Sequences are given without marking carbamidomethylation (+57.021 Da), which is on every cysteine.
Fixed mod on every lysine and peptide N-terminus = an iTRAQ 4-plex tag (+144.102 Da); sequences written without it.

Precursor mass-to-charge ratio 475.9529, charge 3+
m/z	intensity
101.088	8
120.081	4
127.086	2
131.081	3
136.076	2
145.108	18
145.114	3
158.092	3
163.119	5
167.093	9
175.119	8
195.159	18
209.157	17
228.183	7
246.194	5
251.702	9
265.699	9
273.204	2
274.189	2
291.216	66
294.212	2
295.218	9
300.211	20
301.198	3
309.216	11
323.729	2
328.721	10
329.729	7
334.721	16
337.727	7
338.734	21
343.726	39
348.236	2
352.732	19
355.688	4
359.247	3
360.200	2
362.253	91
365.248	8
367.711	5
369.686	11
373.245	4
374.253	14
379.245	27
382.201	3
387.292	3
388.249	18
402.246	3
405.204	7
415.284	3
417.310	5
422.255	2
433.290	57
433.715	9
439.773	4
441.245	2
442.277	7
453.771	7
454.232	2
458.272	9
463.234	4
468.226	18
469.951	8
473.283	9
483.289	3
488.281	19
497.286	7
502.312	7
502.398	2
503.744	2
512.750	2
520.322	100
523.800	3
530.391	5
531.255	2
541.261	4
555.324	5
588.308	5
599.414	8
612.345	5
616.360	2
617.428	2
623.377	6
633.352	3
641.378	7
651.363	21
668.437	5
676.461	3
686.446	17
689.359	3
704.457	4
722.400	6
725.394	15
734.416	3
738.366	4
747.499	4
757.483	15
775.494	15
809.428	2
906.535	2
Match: KLSSAMSAAK
Estimated probability: 0.99
Also possible: none close
Monoisotopic mass: 1424.8387 Da | Cleavages seen: 9 of 9 | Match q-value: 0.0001 | Organism: Homo sapiens | Residues whose order the peaks leave open: none
Assigned peaks:
- cleaved tag, 145.108
- b1²⁺, 209.157
- b2²⁺, 265.699
- y1-H2O, 273.204
- y1-NH3, 274.189
- y1, 291.216
- b3-H2O²⁺, 300.211
- b3²⁺, 309.216
- b4-H2O²⁺, 343.726
- b4²⁺, 352.732
- y2, 362.253
- b5-H2O²⁺, 379.245
- b5²⁺, 388.249
- b1, 417.310
- y3, 433.290
- b6²⁺, 453.771
- precursor-H2O³⁺, 469.951
- b7-H2O²⁺, 488.281
- b7²⁺, 497.286
- y4-H2O, 502.312
- a2, 502.398
- y4, 520.322
- b8-H2O²⁺, 523.800
- b2, 530.391
- b3-H2O, 599.414
- b3, 617.428
- y5-H2O, 633.352
- y5, 651.363
- a4, 676.461
- b4-H2O, 686.446
- b4, 704.457
- y6, 722.400
- a5, 747.499
- b5-H2O, 757.483
- b5, 775.494
- y7, 809.428
- b6, 906.535

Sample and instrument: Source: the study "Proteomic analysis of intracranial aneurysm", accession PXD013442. The sample originates from Homo sapiens. Conditions of this sample: material: brain vessel tissue; groups in itraq mix: control and three intracranial aneurysm subgroups (pooled). The digest was prepared with trypsin. Instrument: LTQ Orbitrap; fragmentation: HCD.